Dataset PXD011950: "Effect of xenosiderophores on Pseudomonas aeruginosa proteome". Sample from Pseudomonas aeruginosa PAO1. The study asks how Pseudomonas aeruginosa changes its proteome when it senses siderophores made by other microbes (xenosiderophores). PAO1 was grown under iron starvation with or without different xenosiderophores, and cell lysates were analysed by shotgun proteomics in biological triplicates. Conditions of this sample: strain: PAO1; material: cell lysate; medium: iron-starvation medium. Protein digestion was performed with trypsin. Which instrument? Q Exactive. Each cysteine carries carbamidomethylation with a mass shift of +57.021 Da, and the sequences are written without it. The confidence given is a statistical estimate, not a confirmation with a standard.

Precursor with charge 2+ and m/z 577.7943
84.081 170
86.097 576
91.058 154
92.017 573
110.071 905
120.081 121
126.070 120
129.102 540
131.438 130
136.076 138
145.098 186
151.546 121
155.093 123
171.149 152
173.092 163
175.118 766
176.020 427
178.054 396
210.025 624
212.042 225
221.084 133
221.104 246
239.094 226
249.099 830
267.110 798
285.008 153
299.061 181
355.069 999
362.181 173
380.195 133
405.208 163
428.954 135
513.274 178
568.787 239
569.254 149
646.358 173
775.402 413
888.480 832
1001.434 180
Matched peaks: 175.118 y1 | 405.208 y3 | 646.358 y5 | 775.402 y6 | 888.480 y7 | 513.274 y8^2+ | 267.110 b2 | 380.195 b3 | 249.099 b2-H2O | 362.181 b3-H2O | 568.787 precursor-H2O^2+ | 86.097 immonium L/I | 110.071 immonium H
Peptide: EHLEQITER
Confidence: confident, 99%
Modified residues: none
Chemical formula: C48H79N15O18
Monoisotopic mass: 1153.5728 Da
Precursor error: +1.1 ppm
Intensity explained: 48%
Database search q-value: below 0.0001
Protein: Probable ClpA/B protease ATP binding subunit (PA0459, Q9I659)
Neutral mass: 1153.574 Da
Order not fixed by the main ion series: Q5-I6, T7-E8